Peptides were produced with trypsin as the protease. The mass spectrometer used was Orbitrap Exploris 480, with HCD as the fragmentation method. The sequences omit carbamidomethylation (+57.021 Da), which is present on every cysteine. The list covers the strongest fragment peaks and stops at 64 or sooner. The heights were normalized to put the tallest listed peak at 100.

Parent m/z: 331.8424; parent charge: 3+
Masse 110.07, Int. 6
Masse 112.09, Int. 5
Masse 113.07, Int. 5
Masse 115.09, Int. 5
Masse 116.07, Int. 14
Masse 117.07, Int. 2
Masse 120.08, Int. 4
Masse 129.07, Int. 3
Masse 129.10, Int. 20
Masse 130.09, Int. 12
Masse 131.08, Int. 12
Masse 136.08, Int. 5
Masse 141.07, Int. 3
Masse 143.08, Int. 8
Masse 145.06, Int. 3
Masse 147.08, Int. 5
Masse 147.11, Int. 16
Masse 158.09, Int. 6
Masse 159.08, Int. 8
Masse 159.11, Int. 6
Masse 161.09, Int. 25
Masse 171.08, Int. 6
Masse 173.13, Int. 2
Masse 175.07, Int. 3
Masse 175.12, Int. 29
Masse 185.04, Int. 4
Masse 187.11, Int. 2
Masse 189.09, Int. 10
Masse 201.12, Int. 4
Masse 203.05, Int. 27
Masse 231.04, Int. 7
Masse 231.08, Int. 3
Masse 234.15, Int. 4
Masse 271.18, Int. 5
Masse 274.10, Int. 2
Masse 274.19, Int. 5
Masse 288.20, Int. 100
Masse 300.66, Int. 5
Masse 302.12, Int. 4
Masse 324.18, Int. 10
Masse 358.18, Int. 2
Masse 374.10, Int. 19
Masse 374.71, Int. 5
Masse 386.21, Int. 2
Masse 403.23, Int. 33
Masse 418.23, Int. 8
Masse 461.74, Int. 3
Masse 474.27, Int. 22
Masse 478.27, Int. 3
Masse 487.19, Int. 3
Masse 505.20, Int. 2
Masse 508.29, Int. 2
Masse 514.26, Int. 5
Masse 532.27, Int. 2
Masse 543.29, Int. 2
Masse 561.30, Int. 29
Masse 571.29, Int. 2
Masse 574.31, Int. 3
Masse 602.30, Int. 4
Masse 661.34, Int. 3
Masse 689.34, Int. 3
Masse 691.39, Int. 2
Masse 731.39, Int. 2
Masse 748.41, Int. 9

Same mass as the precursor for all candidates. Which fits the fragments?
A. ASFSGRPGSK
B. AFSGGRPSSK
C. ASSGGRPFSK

C = ASSGGRPFSK.

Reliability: secure
Peaks accounted for: y1-H2O+ (129.10) | y1+ (147.11) | y1-NH3+ (130.09) | a2+ (131.08) | y7+ (748.41) | y8++ (418.23) | b2+ (159.08) | y7++ (374.71) | R-NH3 immonium (112.09) | y2+ (234.15) | F immonium (120.08) | y4+ (478.27) | y9++ (461.74) | b2-H2O+ (141.07) | y7-NH3+ (731.39) | y6+ (691.39)